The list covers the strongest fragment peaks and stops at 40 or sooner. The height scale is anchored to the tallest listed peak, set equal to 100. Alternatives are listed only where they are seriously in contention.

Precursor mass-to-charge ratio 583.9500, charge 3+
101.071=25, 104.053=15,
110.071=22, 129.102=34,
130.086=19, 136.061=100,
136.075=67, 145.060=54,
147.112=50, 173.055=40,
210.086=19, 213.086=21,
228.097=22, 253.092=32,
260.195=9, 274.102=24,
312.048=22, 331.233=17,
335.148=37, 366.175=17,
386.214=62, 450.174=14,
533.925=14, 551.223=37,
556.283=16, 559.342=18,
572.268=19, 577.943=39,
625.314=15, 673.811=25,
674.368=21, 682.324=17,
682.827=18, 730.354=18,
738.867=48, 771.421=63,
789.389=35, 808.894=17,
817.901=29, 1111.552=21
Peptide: N(deam)GTLDHPDQPDLDAIK
Confidence in the match: probable
Other contenders: none
PTMs: deamidation on N1; Formula: C74H116N20O29; Monoisotopic mass: 1748.8217 Da; Mass error: +3.7 ppm; Protein: CUGBP Elav-like family member 1 (CELF1, Q92879); Location: 2-17; Order not fixed by the main ion series: D5-H6, P7-Q9, L12-D13
Identified fragments:
ion	m/z
Imm-Q	101.071
Imm-H	110.071
y1-H2O	129.102
y1-NH3	130.086
a2	145.060
y1	147.112
b2	173.055
PD internal	213.086
DH internal	253.092
y2	260.195
b3	274.102
y3	331.233
LDH internal	366.175
y7²⁺	386.214
y10²⁺	556.283
y5	559.342
parent-H2O³⁺	577.943
PDLDAI internal	625.314
y12-NH3²⁺	673.811
y6	674.368
y12²⁺	682.324
y12²⁺+i	682.827
y13-NH3²⁺	730.354
y13²⁺	738.867
y7	771.421
y14²⁺	789.389
y15-H2O²⁺	808.894
y15²⁺	817.901
y10	1111.552

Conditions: Sample from Homo sapiens. Sample conditions: strain: K562; material: nuclei; treatment: UV crosslinking; dose: 0.4 J/cm2 UVC; extract: serial poly(A) RNA interactome capture; method: nanoLC-MS/MS Q Exactive Plus, data-dependent; fraction: strong anion exchange pH 8. Cleaved with trypsin. Dissociation method: HCD.